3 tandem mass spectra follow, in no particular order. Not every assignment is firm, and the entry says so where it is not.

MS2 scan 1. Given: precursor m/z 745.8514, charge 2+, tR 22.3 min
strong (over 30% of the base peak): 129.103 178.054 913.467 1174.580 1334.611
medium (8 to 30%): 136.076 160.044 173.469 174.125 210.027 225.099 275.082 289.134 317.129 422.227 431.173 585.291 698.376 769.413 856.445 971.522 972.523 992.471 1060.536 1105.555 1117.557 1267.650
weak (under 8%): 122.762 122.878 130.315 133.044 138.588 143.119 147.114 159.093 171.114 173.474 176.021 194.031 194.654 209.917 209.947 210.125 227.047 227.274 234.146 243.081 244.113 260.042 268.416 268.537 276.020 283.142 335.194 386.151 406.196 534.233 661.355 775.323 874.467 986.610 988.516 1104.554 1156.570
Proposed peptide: (+57.02)-VC(+57.02)GGFGSAIYSTSK
ID confidence: likely, 80%
Identified fragments: a1 at 129.10, C(cam) immonium at 133.04, Y immonium at 136.08, y1 at 147.11, y2 at 234.15, internal C(+57.02)GG at 275.08, a2 at 289.13, b2 at 317.13, y3 at 335.19, y4 at 422.23, b4 at 431.17, y5 at 585.29, y6 at 698.38, y7 at 769.41, b8-H2O at 775.32, y8 at 856.45, y9 at 913.47, y10 at 1060.54, y11 at 1117.56, y12-H2O at 1156.57, y12 at 1174.58, y13 at 1334.61

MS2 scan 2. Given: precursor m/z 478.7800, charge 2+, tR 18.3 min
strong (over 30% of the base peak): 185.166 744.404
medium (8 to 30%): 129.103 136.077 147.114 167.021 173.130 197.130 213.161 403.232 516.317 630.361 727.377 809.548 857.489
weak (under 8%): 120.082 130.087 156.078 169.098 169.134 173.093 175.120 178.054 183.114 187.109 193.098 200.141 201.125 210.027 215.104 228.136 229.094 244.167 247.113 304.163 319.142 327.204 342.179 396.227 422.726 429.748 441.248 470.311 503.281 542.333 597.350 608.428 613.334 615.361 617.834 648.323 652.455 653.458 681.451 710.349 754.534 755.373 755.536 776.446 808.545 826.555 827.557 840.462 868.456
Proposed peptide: VINNLVRE
ID confidence: confident, 99%
Identified fragments: a2 at 185.17, internal IN-CO at 200.14, b2 at 213.16, internal IN at 228.14, internal NN at 229.09, y2 at 304.16, b3 at 327.20, internal INN at 342.18, y3 at 403.23, b4 at 441.25, y4 at 516.32, y5-NH3 at 613.33, y5 at 630.36, y6-NH3 at 727.38, y6 at 744.40, y7-NH3 at 840.46, y7 at 857.49

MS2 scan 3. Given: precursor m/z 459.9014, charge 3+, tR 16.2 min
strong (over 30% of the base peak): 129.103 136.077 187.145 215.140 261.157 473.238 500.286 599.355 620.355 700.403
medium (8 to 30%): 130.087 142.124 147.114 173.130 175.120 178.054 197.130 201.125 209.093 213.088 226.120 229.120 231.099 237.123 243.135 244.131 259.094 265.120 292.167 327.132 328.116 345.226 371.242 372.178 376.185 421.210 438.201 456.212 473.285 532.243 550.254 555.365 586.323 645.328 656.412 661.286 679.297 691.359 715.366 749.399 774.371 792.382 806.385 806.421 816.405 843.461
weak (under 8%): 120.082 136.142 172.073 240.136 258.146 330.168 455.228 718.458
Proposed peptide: IEEYKEIPDNK
ID confidence: confident, 99%
Identified fragments: y1-H2O at 129.10, y1-NH3 at 130.09, Y immonium at 136.08, y1 at 147.11, a2 at 215.14, y4++ at 237.12, b2 at 243.14, y2-NH3 at 244.13, y2 at 261.16, internal PDN at 327.13, b3 at 372.18, y3 at 376.19, internal EYK at 421.21, y4-H2O at 455.23, y4-NH3 at 456.21, y4 at 473.24, internal EEYK at 550.25, y5 at 586.32, b5-H2O at 645.33, y6 at 715.37, b6-H2O at 774.37, b6 at 792.38, y7 at 843.46

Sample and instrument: The specimen is from Candidatus Kuenenia stuttgartensis. Digestion protease: trypsin. MS instrument: Orbitrap Fusion | fragmentation: HCD.